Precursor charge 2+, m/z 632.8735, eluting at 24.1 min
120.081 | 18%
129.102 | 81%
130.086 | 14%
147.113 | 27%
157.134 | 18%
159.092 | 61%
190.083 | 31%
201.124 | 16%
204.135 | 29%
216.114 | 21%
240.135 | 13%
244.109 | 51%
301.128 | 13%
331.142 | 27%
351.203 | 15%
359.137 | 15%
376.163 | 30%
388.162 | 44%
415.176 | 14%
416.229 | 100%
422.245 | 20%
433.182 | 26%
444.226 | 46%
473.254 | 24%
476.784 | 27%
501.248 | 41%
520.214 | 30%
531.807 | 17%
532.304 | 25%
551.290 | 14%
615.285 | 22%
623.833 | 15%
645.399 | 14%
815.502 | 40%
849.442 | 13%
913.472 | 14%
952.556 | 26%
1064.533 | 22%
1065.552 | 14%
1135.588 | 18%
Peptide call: AIQHGLAVASGIK - 0.90
Modifications: none
Chemical formula: C56H97N17O16
Monoisotopic mass: 1263.7299 Da
Matched intensity: 28%
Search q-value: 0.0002
Neutral mass: 1263.732 Da
Residues whose order the peaks leave open: A1-Q3, G5-L6, A7-I12
Annotated peaks:
129.102,y1-18
130.086,y1-17
147.113,y1
157.134,a2
422.245,b9-18^2
476.784,y10^2
531.807,y11-18^2
532.304,y11-17^2
645.399,y7
815.502,y9
952.556,y10

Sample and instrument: Proteins were cut into peptides with trypsin. The measurements used LTQ Orbitrap Elite as the mass spectrometer and HCD for fragmentation.